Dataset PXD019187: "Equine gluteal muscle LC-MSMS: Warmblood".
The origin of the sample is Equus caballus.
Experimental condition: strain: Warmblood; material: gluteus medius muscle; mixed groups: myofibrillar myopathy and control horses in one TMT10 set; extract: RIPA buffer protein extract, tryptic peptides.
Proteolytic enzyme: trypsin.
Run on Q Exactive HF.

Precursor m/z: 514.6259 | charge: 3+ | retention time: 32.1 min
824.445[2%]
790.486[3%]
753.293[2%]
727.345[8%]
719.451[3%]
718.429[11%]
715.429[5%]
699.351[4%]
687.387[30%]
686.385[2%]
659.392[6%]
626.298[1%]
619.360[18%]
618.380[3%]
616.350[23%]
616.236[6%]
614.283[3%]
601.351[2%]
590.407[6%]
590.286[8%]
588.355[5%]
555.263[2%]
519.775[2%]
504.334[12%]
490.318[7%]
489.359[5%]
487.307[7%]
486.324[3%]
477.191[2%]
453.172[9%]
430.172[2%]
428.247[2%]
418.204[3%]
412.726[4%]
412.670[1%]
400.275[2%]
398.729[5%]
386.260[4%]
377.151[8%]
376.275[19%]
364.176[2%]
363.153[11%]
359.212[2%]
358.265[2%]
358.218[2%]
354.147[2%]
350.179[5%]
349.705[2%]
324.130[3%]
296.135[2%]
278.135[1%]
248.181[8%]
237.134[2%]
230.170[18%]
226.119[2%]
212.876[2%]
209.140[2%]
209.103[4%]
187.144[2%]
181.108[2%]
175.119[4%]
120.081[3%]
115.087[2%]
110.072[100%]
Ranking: {"(+229.16)-ETEEHPTIK(+229.16)": "moderate"}
Measured neutral mass: 1540.856 Da
Ion assignments: {"Imm-H": 110.072, "y1": 376.275, "cleaved tag": 230.170, "y3": 590.407, "y2": 489.359, "b1": 359.212, "y1-H2O": 358.265}